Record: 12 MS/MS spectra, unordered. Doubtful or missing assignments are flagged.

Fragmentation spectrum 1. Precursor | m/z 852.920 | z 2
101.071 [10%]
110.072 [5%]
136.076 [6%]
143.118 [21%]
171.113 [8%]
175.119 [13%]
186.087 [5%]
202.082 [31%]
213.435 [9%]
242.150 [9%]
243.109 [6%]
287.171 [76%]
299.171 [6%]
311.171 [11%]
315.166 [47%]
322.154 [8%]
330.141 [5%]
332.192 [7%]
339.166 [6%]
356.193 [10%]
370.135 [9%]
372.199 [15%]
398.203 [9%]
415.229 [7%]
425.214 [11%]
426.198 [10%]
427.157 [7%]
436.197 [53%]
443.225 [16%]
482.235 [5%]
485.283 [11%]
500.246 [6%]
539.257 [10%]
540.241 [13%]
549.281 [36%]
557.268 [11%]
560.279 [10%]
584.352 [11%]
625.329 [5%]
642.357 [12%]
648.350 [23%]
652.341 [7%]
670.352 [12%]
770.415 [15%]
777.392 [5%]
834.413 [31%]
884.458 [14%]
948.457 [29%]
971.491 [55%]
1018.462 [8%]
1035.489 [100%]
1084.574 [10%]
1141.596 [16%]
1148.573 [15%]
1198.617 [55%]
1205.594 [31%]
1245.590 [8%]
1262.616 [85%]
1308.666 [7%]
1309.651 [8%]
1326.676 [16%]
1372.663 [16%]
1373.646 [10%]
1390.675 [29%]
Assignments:
y8	670.352
y16	1390.675
b5	549.281
b10	948.457
b11 +S	1035.489
y8-H2O	652.341
y16-H2O	1372.663
y16-NH3	1373.646
b11-NH3	1018.462
int. GGA	186.087
int. GGGA	243.109
int. PSSPG	426.198
Possible peptides:
- RASSFGGTPSSPGGGASPK - unlikely, 35%
- something unlisted - likely, 65%

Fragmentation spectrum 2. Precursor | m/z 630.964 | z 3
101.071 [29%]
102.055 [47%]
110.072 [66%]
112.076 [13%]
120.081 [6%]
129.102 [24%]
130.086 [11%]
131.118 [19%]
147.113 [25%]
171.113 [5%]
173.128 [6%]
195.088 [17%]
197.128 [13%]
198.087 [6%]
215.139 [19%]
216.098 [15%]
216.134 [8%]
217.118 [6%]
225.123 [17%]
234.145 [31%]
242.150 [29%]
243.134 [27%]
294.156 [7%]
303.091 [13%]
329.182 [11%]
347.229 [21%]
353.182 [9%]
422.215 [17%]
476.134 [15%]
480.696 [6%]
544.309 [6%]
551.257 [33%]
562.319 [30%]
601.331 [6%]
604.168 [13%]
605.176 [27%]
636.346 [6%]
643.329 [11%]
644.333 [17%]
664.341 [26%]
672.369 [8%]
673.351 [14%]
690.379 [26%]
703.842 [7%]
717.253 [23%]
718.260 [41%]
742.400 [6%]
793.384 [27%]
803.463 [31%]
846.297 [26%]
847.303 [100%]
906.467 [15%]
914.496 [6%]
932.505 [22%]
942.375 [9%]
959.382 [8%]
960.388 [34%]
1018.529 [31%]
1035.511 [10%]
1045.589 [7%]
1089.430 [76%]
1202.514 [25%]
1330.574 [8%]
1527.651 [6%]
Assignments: no assignments
Possible peptides: no peptide assigned

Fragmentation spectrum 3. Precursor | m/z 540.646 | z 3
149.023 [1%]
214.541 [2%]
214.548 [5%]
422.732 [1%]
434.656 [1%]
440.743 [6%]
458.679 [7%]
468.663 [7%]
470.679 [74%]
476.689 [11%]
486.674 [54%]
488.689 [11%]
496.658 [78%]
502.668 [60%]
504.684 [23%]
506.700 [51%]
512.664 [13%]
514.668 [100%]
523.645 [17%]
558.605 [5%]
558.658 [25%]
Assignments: no assignments
Possible peptides: no peptide assigned

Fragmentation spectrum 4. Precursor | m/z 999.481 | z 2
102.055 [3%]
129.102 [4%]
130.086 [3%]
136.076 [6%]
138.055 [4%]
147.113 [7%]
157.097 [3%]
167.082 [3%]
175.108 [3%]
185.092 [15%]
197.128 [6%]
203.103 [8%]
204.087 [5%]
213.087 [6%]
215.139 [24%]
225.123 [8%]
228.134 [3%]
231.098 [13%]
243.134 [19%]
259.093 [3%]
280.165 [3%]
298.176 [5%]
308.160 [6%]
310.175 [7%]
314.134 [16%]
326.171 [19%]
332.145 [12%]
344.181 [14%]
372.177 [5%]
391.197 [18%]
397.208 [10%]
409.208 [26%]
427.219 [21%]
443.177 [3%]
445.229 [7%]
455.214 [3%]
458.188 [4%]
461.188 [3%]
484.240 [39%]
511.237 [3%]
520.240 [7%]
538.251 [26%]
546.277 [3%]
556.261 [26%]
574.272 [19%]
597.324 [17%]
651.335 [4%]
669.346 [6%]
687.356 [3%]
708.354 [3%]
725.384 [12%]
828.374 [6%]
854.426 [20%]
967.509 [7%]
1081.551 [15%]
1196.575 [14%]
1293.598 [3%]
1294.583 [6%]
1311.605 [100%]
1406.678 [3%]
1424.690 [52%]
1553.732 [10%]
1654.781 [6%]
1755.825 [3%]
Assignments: no assignments
Possible peptides: no reliable match

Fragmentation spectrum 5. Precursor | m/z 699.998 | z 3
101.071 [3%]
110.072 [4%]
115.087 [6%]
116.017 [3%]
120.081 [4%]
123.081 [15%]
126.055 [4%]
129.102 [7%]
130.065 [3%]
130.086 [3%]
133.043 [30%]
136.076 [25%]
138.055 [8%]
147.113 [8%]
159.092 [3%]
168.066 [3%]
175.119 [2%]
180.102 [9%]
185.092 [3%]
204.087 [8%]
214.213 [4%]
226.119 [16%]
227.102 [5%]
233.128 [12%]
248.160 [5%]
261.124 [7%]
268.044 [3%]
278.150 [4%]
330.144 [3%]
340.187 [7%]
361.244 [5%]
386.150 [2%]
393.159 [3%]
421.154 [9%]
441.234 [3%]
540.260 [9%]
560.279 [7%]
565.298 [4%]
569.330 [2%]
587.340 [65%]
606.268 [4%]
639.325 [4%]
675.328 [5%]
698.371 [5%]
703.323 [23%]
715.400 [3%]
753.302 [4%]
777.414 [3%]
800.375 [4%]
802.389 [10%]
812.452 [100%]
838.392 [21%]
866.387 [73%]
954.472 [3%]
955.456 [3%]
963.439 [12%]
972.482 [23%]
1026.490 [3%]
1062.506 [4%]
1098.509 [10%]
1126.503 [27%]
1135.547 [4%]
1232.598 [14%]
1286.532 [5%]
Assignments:
y1 +K	147.113
y2 +T	248.160
y3 +L	361.244
y5 +PE	587.340
y6 +Q	715.400
y7 +P	812.452
y8 +C(cam)	972.482
y9 +Y	1135.547
y10 +P	1232.598
b2 +IM(ox)	261.124
b5 +AAH	540.260
b6 +Y	703.323
b7 +Y	866.387
b8 +P	963.439
b9 +Y	1126.503
b10 +C(cam)	1286.532
y1-H2O	129.102
y1-NH3	130.086
y5-H2O	569.330
y6-NH3	698.371
y8-H2O	954.472
y8-NH3	955.456
b6-CH4SO	639.325
b7-CH4SO	802.389
b9-CH4SO	1062.506
a6	675.328
a7	838.392
a9	1098.509
int. PQ	226.119
int. PE	227.102
int. PEL	340.187
int. C(cam)PQ	386.150
int. PYC(cam)	421.154
int. PELT	441.234
int. PQPEL	565.298
immonium Q	101.071
immonium H	110.072
immonium C(cam)	133.043
immonium Y	136.076
Possible peptides:
- IM(ox)AAHYYPYC(cam)PQPELTK - confident, 99%
Molecular formula: C96H140N22O27S2; Explained intensity: 82%

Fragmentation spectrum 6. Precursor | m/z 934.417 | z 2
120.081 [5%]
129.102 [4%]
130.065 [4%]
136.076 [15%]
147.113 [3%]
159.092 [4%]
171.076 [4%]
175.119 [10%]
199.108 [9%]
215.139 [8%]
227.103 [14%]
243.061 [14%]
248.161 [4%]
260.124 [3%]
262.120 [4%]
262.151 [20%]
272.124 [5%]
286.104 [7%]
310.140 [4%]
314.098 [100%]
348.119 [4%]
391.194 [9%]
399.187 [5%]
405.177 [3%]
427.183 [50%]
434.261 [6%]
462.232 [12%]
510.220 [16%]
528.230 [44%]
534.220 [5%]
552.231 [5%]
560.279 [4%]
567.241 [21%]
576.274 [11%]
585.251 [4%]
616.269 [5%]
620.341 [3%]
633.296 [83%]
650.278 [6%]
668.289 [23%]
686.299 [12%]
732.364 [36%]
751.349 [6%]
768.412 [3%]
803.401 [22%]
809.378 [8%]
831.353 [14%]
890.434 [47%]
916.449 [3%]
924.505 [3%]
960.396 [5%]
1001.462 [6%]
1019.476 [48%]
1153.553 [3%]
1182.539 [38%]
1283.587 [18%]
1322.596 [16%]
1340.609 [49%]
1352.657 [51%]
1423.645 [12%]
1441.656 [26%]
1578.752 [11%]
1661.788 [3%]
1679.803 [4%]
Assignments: no assignments
Possible peptides: no reliable match

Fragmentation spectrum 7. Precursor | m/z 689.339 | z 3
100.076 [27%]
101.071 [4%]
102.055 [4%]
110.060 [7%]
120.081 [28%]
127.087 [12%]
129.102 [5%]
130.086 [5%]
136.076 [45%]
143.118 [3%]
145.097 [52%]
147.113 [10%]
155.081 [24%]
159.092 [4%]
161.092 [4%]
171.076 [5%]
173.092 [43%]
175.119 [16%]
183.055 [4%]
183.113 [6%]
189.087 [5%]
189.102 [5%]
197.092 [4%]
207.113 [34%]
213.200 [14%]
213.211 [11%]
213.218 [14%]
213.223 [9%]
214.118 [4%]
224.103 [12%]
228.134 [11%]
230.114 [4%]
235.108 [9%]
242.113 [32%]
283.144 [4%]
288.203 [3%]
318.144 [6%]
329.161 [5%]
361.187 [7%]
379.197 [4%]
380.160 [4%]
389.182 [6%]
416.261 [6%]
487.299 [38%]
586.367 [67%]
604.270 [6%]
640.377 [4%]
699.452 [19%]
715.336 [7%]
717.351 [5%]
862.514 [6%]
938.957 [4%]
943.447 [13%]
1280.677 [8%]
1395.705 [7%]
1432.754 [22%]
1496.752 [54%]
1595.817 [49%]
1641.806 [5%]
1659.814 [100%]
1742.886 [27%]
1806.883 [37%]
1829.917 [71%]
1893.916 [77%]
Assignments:
y1 +R	175.119
y2 +I	288.203
y3 +Q	416.261
y4 +A	487.299
y5 +V	586.367
y6 +L	699.452
y7 +Y	862.514
y10 +RDM(ox)	1280.677
y11 +D	1395.705
y12 +T	1496.752
y13 +Y	1659.814
y14 +F	1806.883
y15 +S	1893.916
b2 +AT	173.092
y12-CH4SO	1432.754
y13-CH4SO	1595.817
y13-H2O	1641.806
y14-CH4SO	1742.886
y15-CH4SO	1829.917
y15-NH3^2	938.957
b2-H2O	155.081
b3-H2O	242.113
b4-H2O	389.182
a2	145.097
int. TS-CO	161.092
int. TS-H2O	171.076
int. TS	189.087
int. SF-CO	207.113
int. SF	235.108
immonium Q	101.071
immonium F	120.081
immonium Y	136.076
Possible peptides:
- ATSFYTDRDM(ox)YLVAQIR - confident, 99%
Molecular formula: C91H140N24O29S; Explained intensity: 79%

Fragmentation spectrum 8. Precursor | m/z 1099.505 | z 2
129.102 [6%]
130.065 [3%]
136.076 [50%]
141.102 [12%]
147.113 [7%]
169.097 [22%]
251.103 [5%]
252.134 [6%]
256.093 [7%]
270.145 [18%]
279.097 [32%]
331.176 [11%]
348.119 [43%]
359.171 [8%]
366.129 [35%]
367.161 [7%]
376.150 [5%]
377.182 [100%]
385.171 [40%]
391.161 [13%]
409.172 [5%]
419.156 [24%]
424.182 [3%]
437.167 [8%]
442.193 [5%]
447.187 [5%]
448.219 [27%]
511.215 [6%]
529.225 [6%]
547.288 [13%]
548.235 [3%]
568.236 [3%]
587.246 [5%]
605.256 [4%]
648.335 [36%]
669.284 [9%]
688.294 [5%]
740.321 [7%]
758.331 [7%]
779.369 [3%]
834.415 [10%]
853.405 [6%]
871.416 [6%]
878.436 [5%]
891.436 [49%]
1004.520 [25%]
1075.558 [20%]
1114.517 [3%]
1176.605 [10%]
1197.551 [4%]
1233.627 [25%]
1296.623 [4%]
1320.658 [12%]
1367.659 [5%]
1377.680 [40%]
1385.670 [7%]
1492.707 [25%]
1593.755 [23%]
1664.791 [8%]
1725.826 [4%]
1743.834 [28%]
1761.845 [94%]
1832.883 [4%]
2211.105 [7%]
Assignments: no assignments
Possible peptides: unidentified

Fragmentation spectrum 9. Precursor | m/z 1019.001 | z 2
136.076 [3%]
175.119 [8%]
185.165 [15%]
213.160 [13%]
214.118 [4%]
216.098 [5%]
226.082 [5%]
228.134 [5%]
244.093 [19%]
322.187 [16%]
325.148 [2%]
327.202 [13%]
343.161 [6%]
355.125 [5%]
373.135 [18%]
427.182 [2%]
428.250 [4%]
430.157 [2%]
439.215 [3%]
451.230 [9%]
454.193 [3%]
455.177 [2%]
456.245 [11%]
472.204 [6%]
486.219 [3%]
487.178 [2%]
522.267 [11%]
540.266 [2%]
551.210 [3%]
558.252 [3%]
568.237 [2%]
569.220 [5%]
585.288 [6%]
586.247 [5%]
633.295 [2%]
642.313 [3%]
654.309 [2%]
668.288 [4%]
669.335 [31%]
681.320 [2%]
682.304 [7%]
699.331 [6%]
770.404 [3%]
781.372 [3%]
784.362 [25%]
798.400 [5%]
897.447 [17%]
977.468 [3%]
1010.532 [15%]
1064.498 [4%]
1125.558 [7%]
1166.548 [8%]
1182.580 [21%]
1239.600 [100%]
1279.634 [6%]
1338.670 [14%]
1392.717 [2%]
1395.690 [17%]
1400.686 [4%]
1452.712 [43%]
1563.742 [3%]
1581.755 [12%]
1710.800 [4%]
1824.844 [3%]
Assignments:
y1 +R	175.119
y2 +F	322.187
y3 +E	451.230
y4 +A	522.267
y5 +F	669.335
y6 +D	784.362
y7 +I	897.447
y8 +I	1010.532
y9 +D	1125.558
y10 +G	1182.580
y11 +G	1239.600
y12 +V	1338.670
y13 +G	1395.690
y14 +G	1452.712
y15 +E	1581.755
y16 +E	1710.800
y17 +N	1824.844
b2 +IV	213.160
b3 +N	327.202
b4 +E	456.245
b5 +E	585.288
b6 +G	642.313
b7 +G	699.331
b8 +V	798.400
y15-H2O	1563.742
b4-NH3	439.215
b7-H2O	681.320
b7-NH3	682.304
b8-NH3	781.372
a2	185.165
a4	428.250
a8	770.404
int. VN	214.118
int. NE-CO	216.098
int. NE-H2O	226.082
int. NE	244.093
int. VNE	343.161
int. NEE-H2O	355.125
int. NEE	373.135
int. NEEG	430.157
int. VNEE	472.204
Possible peptides:
- IVNEEGGVGGDIIDFAEFR - confident, 99%
Molecular formula: C90H137N23O31; Explained intensity: 87%

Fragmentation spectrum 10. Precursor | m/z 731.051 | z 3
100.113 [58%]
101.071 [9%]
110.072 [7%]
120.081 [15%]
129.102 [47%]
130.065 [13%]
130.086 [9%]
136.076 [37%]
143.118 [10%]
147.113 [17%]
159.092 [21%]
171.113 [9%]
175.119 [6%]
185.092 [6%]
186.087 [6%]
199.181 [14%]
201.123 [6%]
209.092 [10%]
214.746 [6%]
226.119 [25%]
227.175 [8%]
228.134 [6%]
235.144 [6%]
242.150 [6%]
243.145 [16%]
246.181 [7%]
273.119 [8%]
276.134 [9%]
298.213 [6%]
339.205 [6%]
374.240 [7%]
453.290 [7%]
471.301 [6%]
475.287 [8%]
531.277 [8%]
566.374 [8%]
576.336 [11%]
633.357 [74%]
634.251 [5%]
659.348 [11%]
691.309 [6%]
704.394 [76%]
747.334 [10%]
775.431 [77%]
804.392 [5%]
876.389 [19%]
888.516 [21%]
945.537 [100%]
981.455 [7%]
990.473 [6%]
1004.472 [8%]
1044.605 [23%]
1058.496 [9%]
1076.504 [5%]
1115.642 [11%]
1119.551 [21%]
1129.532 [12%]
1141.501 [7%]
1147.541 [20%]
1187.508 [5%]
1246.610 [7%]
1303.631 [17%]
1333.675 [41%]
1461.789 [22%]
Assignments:
y1 +K	147.113
y2 +V	246.181
y4 +GA	374.240
y5 +T	475.287
y6 +T	576.336
y7 +G	633.357
y8 +A	704.394
y9 +A	775.431
y10 +L	888.516
y11 +G	945.537
y12 +V	1044.605
y13 +A	1115.642
b2 +NK	243.145
b9	876.389
b11 +LS	1076.504
b12 +A	1147.541
b13 +V	1246.610
b14 +G	1303.631
y1-H2O	129.102
y1-NH3	130.086
b2-NH3	226.119
b11-H2O	1058.496
b12-H2O	1129.532
a12	1119.551
int. AV-CO	143.118
int. AV	171.113
int. PS	185.092
int. LS	201.123
int. AVG	228.134
int. GLA	242.150
Possible peptides:
- NKPSSGTGM(ox)LSAVGLAAGTTGAVK - confident, 99%
Molecular formula: C91H159N27O33S; Explained intensity: 63%

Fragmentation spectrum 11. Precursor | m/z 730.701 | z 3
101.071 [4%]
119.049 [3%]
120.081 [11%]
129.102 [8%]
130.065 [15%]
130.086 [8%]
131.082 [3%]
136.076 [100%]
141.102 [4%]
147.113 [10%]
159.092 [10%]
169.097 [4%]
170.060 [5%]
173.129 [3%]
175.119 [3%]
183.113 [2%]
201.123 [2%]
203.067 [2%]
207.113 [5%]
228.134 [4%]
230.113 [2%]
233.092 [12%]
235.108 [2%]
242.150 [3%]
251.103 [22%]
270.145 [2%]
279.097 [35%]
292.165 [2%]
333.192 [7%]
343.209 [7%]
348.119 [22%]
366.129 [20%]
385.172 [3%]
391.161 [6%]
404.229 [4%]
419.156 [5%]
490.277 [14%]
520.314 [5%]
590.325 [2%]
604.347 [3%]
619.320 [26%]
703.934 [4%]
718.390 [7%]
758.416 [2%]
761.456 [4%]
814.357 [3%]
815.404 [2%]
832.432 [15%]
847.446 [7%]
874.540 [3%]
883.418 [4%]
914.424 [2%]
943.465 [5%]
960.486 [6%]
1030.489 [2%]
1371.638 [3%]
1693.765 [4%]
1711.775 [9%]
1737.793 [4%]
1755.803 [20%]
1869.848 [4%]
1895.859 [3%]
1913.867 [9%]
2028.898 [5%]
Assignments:
y1 +R	175.119
y3 +PA	343.209
y4 +F	490.277
y5 +E	619.320
y6 +V	718.390
y7 +N	832.432
y8 +Q	960.486
b2 +YK	292.165
b7	883.418
b8 +F	1030.489
y7-NH3	815.404
y8-NH3	943.465
immonium Q	101.071
immonium F	120.081
immonium Y	136.076
Possible peptides:
- YKEYEGIFSLQNVEFPAR - confident, 99%
Molecular formula: C102H148N24O30; Explained intensity: 39%

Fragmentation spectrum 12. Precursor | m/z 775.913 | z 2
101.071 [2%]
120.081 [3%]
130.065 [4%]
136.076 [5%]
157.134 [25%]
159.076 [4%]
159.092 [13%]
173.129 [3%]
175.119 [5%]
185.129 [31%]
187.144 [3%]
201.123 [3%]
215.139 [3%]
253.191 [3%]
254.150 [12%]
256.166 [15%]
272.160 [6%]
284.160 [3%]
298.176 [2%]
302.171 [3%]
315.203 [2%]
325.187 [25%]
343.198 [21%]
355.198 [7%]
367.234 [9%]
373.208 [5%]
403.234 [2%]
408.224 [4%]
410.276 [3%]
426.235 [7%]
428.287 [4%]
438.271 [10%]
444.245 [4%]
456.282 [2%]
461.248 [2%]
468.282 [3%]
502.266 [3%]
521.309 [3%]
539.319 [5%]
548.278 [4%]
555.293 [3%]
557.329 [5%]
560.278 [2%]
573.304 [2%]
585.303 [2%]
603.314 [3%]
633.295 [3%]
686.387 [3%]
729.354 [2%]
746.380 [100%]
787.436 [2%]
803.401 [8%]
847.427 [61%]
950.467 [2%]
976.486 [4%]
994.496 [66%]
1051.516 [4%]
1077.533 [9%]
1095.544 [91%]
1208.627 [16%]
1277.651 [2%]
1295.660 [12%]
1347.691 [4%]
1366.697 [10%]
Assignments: no assignments
Possible peptides: none found

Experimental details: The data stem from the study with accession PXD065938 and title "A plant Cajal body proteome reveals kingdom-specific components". The sample analysed here came from Nicotiana benthamiana. The enzyme used for digestion was trypsin. Fragments with a clear isotope pattern were recalculated as singly charged ions.